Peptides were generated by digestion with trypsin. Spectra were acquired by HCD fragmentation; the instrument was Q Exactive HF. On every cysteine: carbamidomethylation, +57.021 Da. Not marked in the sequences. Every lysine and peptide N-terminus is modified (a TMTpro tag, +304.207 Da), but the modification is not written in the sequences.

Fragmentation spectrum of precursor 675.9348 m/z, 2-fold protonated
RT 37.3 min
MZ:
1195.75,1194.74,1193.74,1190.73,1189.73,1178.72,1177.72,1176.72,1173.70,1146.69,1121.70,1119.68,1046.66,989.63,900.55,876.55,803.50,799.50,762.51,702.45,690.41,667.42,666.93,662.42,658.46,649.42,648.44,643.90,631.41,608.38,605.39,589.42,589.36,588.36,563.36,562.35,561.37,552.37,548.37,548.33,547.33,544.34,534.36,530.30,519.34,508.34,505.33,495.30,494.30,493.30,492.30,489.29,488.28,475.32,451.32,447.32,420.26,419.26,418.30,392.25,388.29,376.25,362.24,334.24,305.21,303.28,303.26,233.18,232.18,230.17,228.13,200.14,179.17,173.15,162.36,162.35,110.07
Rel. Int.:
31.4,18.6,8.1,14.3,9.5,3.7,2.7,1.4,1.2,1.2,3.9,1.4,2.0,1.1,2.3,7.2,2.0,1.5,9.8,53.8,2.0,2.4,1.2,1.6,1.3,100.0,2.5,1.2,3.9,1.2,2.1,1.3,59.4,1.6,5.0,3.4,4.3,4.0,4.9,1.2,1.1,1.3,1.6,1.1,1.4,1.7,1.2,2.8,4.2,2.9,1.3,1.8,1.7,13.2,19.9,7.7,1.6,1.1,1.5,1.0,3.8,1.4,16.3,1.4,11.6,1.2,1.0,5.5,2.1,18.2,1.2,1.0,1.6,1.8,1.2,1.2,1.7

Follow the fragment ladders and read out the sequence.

The neutral mass is 1349.855 Da for the 2+ precursor at m/z 675.9348.

For the y series, read from the C-terminus and start from water plus a proton (19.018):
y1 451.32: +432.30 = K(+304.21)
y2 552.37: +101.05 = T
y3 649.42: +97.05 = P
y4 762.51: +113.09 = L/I
y5 876.55: +114.04 = N
y6 989.63: +113.08 = L/I
Delta (MH+ - last y): 361.23 = G with the terminal +304.21

b series from the N-terminal end, starting value H+ (1.007):
b1 362.24: +361.23 = G with the terminal +304.21
b2 475.32: +113.08 = L/I
b3 589.36: +114.04 = N
b4 702.45: +113.09 = L/I
b5 799.50: +97.05 = P
b6 900.55: +101.05 = T
Last b ion to MH+ minus water: 432.30 = K(+304.21)

Answer: the peptide is GINIPTK, with calculated mass 1349.853 Da. Caveat: nothing in these steps tells L from I.

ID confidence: secure, 99%
Fragment assignments:
mz,ion
200.14,internal IN-CO
228.13,internal IN
305.21,tag ion
334.24,a1
362.24,b1
447.32,a2
451.32,y1
475.32,b2
534.36,y2-H2O
552.37,y2
561.37,a3
589.36,b3
631.41,y3-H2O
649.42,y3
666.93,precursor-H2O²⁺
667.42,precursor-NH3²⁺
702.45,b4
762.51,y4
799.50,b5
876.55,y5
900.55,b6
989.63,y6